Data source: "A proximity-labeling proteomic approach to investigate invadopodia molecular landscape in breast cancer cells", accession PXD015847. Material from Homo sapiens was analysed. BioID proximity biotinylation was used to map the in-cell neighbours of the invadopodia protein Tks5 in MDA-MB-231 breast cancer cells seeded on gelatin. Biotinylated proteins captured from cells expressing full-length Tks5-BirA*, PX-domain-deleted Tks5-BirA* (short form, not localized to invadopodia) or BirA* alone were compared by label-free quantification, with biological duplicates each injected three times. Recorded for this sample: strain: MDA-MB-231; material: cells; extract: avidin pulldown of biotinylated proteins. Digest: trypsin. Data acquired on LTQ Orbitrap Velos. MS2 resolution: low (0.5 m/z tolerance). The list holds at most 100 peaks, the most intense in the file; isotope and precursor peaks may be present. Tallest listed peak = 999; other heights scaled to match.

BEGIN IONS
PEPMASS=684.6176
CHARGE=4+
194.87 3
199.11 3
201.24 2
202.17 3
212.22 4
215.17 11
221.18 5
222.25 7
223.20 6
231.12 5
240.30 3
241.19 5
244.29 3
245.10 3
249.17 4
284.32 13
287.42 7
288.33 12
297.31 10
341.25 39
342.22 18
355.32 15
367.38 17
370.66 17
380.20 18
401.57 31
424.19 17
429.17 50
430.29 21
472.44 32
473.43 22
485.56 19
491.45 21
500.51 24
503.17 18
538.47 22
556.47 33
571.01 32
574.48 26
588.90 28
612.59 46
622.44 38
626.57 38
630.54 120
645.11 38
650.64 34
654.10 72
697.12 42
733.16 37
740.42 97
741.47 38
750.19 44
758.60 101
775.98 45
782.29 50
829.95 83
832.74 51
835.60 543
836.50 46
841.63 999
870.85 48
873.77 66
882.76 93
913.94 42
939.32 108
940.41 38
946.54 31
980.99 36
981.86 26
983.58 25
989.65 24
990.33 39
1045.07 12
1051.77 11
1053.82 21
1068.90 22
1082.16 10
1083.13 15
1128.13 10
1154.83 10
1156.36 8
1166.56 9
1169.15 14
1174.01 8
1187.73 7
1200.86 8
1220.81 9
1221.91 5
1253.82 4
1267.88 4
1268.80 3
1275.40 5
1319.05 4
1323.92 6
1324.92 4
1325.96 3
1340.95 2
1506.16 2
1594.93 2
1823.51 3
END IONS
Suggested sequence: TIC(cam)MQHGPLLTFHLNLTQGTALIR
Estimated confidence: 90%
Other candidates: none close
Modified residues: carbamidomethylation on C3
Chemical formula: C121H199N35O33S2
Theoretical neutral mass: 2734.4411 Da
Intensity explained: 29%
Bonds covered: 5 of 23
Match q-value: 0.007
Protein match: Trinucleotide repeat-containing gene 6B protein (TNRC6B, Q9UPQ9)
Neutral mass: 2734.441 Da
Residues whose order the peaks leave open: T1-N15, G19-T20, A21-R24
Labelled peaks: y4+ (472.44); y5-NH3+ (556.47); y6+ (630.54); y7-H2O+ (740.42); y7+ (758.60); y22-H2O+++ or y22-NH3+++ (835.60); b15++ (882.76); b16++ (939.32); b17++ (989.65); b18++ (1053.82)